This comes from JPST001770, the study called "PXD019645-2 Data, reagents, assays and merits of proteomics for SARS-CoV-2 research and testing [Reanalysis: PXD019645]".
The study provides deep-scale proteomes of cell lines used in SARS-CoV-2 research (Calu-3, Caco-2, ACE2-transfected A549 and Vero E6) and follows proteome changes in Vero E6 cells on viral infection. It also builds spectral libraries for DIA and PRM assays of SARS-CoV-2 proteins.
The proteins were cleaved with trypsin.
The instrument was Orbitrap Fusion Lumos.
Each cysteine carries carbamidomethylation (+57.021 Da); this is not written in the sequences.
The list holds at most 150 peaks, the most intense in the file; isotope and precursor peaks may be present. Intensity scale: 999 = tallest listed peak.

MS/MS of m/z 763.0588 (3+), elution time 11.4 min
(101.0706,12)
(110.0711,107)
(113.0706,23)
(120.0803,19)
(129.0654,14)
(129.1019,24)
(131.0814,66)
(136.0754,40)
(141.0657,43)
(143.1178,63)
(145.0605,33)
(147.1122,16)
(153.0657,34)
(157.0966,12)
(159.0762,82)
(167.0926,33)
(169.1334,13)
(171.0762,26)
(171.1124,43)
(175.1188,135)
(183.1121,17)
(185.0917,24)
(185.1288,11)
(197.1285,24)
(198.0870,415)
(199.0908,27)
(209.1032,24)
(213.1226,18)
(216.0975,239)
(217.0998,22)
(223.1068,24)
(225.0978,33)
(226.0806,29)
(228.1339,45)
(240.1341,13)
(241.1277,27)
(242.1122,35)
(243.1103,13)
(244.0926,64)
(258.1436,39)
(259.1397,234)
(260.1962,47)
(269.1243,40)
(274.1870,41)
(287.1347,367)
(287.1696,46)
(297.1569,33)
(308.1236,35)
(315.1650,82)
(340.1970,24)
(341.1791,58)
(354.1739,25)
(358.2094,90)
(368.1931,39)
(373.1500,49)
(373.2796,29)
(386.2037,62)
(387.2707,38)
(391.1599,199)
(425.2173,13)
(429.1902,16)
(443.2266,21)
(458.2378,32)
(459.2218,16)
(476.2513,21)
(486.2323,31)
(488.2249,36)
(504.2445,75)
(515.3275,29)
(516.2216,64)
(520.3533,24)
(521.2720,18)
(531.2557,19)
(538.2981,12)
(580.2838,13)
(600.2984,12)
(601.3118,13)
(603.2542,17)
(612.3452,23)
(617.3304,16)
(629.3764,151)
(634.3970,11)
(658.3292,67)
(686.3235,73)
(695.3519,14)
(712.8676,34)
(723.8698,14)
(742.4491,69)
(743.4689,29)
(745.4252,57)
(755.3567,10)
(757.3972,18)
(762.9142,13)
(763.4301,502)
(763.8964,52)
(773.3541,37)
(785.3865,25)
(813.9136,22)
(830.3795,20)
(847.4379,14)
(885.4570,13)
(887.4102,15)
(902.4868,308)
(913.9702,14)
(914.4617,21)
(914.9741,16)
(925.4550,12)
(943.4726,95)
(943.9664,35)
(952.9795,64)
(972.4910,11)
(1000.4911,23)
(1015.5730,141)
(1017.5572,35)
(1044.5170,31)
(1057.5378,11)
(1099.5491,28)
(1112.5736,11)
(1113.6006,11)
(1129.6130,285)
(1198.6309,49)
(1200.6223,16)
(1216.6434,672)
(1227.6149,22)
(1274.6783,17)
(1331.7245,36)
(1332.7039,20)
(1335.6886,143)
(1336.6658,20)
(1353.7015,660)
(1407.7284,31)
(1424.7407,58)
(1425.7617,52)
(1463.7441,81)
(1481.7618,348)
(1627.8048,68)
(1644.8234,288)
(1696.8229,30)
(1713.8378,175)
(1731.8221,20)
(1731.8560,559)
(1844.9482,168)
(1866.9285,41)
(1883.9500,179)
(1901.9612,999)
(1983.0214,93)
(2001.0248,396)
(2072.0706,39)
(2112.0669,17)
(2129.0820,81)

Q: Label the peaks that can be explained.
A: {"175.1188": "y1 +R", "274.1870": "y2 +V", "387.2707": "y3 +L", "515.3275": "y4 +Q", "629.3764": "y5 +N", "742.4491": "y6 +I", "902.4868": "y7 +C", "1015.5730": "y8 +L", "1129.6130": "y9 +N", "1216.6434": "y10 +S", "1353.7015": "y11 +H", "1424.7407": "y12 +A", "712.8676": "y12^2+", "1481.7618": "y13 +G", "1644.8234": "y14 +Y", "1731.8560": "y15 +S", "1844.9482": "y16 +L", "1901.9612": "y17 +G", "2001.0248": "y18 +V", "2072.0706": "y19 +A", "2129.0820": "y20 +G", "159.0762": "b2 +AS", "216.0975": "b3 +G", "287.1347": "b4 +A", "386.2037": "b5 +V", "443.2266": "b6 +G", "773.3541": "b16^2+", "612.3452": "y5-17", "885.4570": "y7-17", "1198.6309": "y10-18", "1335.6886": "y11-18", "1336.6658": "y11-17", "1463.7441": "y13-18", "1627.8048": "y14-17", "813.9136": "y14-18^2+", "1713.8378": "y15-18", "913.9702": "y16-18^2+", "914.4617": "y16-17^2+", "1883.9500": "y17-18", "1983.0214": "y18-18", "2112.0669": "y20-17", "1099.5491": "y21-18^2+", "141.0657": "b2-18", "198.0870": "b3-18", "269.1243": "b4-18", "368.1931": "b5-18", "425.2173": "b6-18", "538.2981": "b7-18", "131.0814": "a2", "259.1397": "a4", "358.2094": "a5", "129.0654": "internal GA", "129.1019": "internal VG-28", "143.1178": "internal AV-28", "145.0605": "internal SG", "157.0966": "internal VG", "171.1124": "internal AV", "209.1032": "internal AH", "225.0978": "internal HS", "228.1339": "internal NL", "240.1341": "internal GLS-18", "243.1103": "internal NQ", "258.1436": "internal GLS", "297.1569": "internal SNL-18", "308.1236": "internal SYG", "315.1650": "internal SNL", "429.1902": "internal YGAH", "516.2216": "internal CINQ", "101.0706": "imm Q", "110.0711": "imm H", "136.0754": "imm Y", "199.0908": "b3-18 iso1", "217.0998": "b3 iso1"}

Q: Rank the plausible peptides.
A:
1. ASGAVGLSYGAHSNLCINQLVR, 99%